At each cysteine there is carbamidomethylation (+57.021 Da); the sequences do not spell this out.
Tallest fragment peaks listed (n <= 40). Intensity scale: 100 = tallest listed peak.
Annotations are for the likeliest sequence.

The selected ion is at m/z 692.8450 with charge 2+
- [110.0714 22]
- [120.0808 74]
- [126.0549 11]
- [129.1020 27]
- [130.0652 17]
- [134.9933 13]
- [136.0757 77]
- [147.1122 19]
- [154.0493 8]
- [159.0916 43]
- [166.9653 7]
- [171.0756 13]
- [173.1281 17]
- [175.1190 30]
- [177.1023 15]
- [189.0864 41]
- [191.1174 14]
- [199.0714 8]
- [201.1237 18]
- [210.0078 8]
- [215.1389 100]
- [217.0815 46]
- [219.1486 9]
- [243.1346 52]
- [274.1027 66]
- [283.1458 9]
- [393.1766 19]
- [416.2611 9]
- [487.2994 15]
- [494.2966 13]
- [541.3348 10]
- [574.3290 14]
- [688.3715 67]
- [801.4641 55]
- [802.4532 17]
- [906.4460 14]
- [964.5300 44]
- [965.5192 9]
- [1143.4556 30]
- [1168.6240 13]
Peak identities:
120.0808  immonium F
136.0757  immonium Y
175.1190  y1
189.0864  a2
199.0714  b2-H2O
217.0815  b2
274.1027  b3
416.2611  y4
487.2994  y5
574.3290  y6
688.3715  y7
801.4641  y8
964.5300  y9
1168.6240  y11
Best candidate: SEGFYLNSAGALR (0.99)
Formula: C61H93N17O20
Backbone bonds with an ion: 9 of 12
Order not fixed by the main ion series: S1-E2, G10-L12

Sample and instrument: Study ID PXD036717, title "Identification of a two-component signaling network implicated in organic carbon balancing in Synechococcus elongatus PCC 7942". Biological source: Synechococcus elongatus PCC 7942 = FACHB-805. Experimental condition: strain: PCC 7942; material: cells; genotype: sucrose export strain (CscB-SPS); extract: streptavidin-enriched biotinylated proteins; comparison: RpaA-APEX2 bait versus parent strain without fusion. The proteins underwent trypsin digestion. Analysis was carried out on Q Exactive. Note that fragments of known charge are reported as if singly charged.